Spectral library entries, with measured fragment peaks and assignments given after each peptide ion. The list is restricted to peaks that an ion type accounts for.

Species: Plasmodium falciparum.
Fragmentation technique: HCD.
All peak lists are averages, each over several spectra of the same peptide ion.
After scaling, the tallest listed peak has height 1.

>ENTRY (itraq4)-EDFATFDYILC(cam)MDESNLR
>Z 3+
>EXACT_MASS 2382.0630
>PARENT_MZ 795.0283
mz | int | annotation
136.076 | 0.22 | imm Y
145.108 | 0.04 | tag ion
175.119 | 0.09 | y1
274.122 | 0.04 | int. LC(cam)
288.202 | 0.05 | y2
385.219 | 0.06 | y3-NH3
389.179 | 0.39 | b2
402.246 | 0.16 | y3
407.105 | 0.08 | int. C(cam)MD
489.277 | 0.63 | y4
508.251 | 0.09 | a3
536.247 | 0.47 | b3
600.310 | 0.18 | y5-H2O
607.284 | 0.76 | b4
618.320 | 1.00 | y5
690.322 | 0.68 | b5-H2O
708.331 | 0.25 | b5
716.321 | 0.06 | y6-NH3
733.346 | 0.65 | y6
837.393 | 0.10 | b6-H2O
855.397 | 0.09 | b6
864.387 | 0.56 | y7
952.412 | 0.05 | b7-H2O
970.426 | 0.99 | b7
1007.387 | 0.05 | y8-NH3
1024.416 | 0.43 | y8
1105.492 | 0.04 | a8
1133.485 | 0.11 | b8
1134.503 | 0.05 | b8 isotope
1137.503 | 0.11 | y9
Estimated probability: 99%

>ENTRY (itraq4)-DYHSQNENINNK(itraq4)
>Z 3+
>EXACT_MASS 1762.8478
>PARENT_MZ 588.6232
mz | int | annotation
110.071 | 0.57 | imm H
136.076 | 0.45 | imm Y
145.108 | 0.27 | tag ion
216.098 | 0.22 | int. SQ
225.098 | 0.10 | int. HS
226.082 | 0.16 | int. NE-H2O
229.093 | 0.17 | int. NN
244.093 | 0.16 | int. NE
260.138 | 0.17 | b1
280.634 | 0.26 | b3++
291.216 | 0.93 | y1
315.144 | 0.11 | b4-H2O++
324.149 | 0.14 | b4++
379.174 | 0.25 | b5-H2O++
388.231 | 0.19 | y2-NH3
395.206 | 0.09 | a2
405.260 | 0.68 | y2
423.202 | 0.29 | b2
436.688 | 0.20 | b6-NH3++
445.202 | 0.47 | b6++
501.209 | 0.13 | b7-NH3++
502.276 | 0.34 | y3-NH3
509.723 | 0.44 | b7++
519.303 | 1.00 | y3
532.266 | 0.34 | a3
558.230 | 0.27 | b8-NH3++
560.261 | 0.34 | b3
566.743 | 0.35 | b8++
582.947 | 0.11 | precursor-NH3+++
629.281 | 0.16 | b4-H2O
632.388 | 0.34 | y4
647.291 | 0.15 | b4
729.405 | 0.10 | y5-NH3
746.429 | 0.24 | y5
775.349 | 0.09 | b5
889.391 | 0.09 | b6
989.509 | 0.10 | y7
Estimated probability: 99%

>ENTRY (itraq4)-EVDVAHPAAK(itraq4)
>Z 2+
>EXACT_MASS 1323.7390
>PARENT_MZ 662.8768
mz | int | annotation
145.109 | 0.08 | tag ion
246.157 | 0.03 | a1
274.152 | 0.06 | b1
291.215 | 0.17 | y1
362.252 | 0.18 | y2
373.220 | 0.05 | b2
433.289 | 0.09 | y3
488.247 | 0.50 | b3
530.342 | 1.00 | y4
587.315 | 0.27 | b4
658.353 | 0.39 | b5
667.401 | 0.10 | y5
738.438 | 0.11 | y6
767.417 | 0.07 | a6
795.413 | 0.11 | b6
837.508 | 0.09 | y7
Estimated probability: 99%

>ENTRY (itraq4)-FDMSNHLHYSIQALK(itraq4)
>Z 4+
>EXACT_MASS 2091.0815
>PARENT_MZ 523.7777
mz | int | annotation
110.072 | 0.44 | imm H
136.076 | 0.48 | imm Y
145.108 | 0.12 | tag ion
173.129 | 0.06 | int. SI-CO
201.124 | 0.03 | int. SI
202.654 | 0.04 | y2++
223.156 | 0.04 | int. HL-CO
251.152 | 0.06 | int. HL
273.136 | 0.05 | int. HY-CO
291.216 | 1.00 | y1
292.180 | 0.03 | b1
301.131 | 0.07 | int. HY
370.153 | 0.07 | int. HYS-H2O
376.182 | 0.03 | b8+++
388.164 | 0.03 | int. HYS
404.301 | 0.51 | y2
407.207 | 0.11 | b2
438.696 | 0.22 | b6++
459.547 | 0.10 | b10+++
475.339 | 0.46 | y3
495.238 | 0.10 | b7++
538.247 | 0.04 | b3
555.256 | 0.03 | b8-NH3++
563.768 | 0.40 | b8++
585.388 | 0.04 | y4-H2O
586.372 | 0.28 | y4-NH3
603.398 | 0.08 | y4
625.281 | 0.03 | b4
645.300 | 0.11 | b9++
679.811 | 0.34 | b10-H2O++
688.816 | 0.15 | b10++
721.313 | 0.03 | b5-H2O
736.353 | 0.06 | b11-H2O++
739.325 | 0.13 | b5
809.385 | 0.03 | b12++
848.389 | 0.07 | a6
876.384 | 0.18 | b6
961.474 | 0.03 | a7
989.469 | 0.15 | b7
Estimated probability: 99%

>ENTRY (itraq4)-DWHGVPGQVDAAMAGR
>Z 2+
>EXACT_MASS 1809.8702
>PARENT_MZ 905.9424
mz | int | annotation
110.071 | 0.09 | imm H
145.108 | 0.06 | tag ion
158.093 | 0.02 | y1-NH3
159.092 | 0.01 | imm W
175.119 | 0.08 | y1
195.088 | 0.05 | int. HG
215.114 | 0.01 | y2-NH3
232.141 | 0.03 | y2
260.137 | 0.18 | b1
283.141 | 0.05 | int. PGQ
294.157 | 0.05 | int. HGV
296.151 | 0.03 | int. WH-CO
303.179 | 0.03 | y3
324.146 | 0.08 | int. WH
381.167 | 0.08 | int. WHG
382.209 | 0.03 | int. VPGQ
446.216 | 0.13 | b2
480.237 | 0.05 | int. WHGV
497.236 | 0.04 | int. PGQVD
505.255 | 0.03 | y5
555.281 | 0.20 | a3
568.274 | 0.02 | int. PGQVDA
576.293 | 0.35 | y6
583.276 | 0.14 | b3
618.300 | 0.02 | b10++
622.285 | 0.03 | b4-H2O
640.297 | 0.37 | b4
653.820 | 0.02 | b11++
674.294 | 0.01 | y7-NH3
683.340 | 0.04 | y14++
689.334 | 0.01 | b12++
691.320 | 0.05 | y7
711.371 | 0.15 | a5
721.355 | 0.01 | b5-H2O
739.366 | 0.26 | b5
790.390 | 0.03 | y8
918.447 | 0.02 | y9
975.471 | 0.06 | y10
1054.510 | 0.02 | y11-H2O
1055.492 | 0.04 | y11-NH3
1072.522 | 1.00 | y11
1171.589 | 0.07 | y12
1228.612 | 0.27 | y13
1365.667 | 0.06 | y14
1551.750 | 0.02 | y15
Estimated probability: 99%